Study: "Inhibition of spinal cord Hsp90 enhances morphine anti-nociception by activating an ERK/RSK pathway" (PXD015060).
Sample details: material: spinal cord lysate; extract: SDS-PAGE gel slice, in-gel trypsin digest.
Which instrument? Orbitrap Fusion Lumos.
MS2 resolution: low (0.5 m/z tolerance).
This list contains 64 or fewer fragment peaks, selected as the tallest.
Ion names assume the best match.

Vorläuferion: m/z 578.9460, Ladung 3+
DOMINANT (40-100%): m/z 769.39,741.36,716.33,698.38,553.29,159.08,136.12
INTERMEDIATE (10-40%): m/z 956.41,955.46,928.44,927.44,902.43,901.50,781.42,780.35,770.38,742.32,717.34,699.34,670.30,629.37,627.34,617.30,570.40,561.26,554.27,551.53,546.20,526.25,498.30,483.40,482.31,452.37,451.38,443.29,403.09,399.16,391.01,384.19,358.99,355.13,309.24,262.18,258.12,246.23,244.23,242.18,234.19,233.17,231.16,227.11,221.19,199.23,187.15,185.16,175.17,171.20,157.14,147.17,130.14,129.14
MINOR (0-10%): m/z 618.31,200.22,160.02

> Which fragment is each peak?
* 159.08 = immonium W
* 769.39 = b7
* 136.12 = immonium Y
* 553.29 = b4-NH3
* 698.38 = b6
* 129.14 = a1
* 770.38 = b7 iso1
* 451.38 = y11+++
* 175.17 = y1
* 627.34 = b5
* 617.30 = y5
* 780.35 = y6
* 955.46 = b8
* 554.27 = b4-NH3 iso1
* 699.34 = b6 iso1
* 399.16 = y3
* 262.18 = y2
* 157.14 = y1-H2O
* 956.41 = b8 iso1
* 546.20 = y4
* 384.19 = b3
* 570.40 = b4
* 781.42 = y6 iso1
* 309.24 = y5++
* 618.31 = y5 iso1

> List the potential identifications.
RVQWGAAWYAM[Oxidation]HSR
Estimated confidence: 99%
Other candidates: none in contention

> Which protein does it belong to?
Solute carrier family 7 member 14 (Slc7a14, Q8BXR1), residues 12 to 25.

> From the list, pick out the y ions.
y1, y2, y3, y4, y5, y6 and y11.

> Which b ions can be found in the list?
b3, b4, b5, b6, b7 and b8.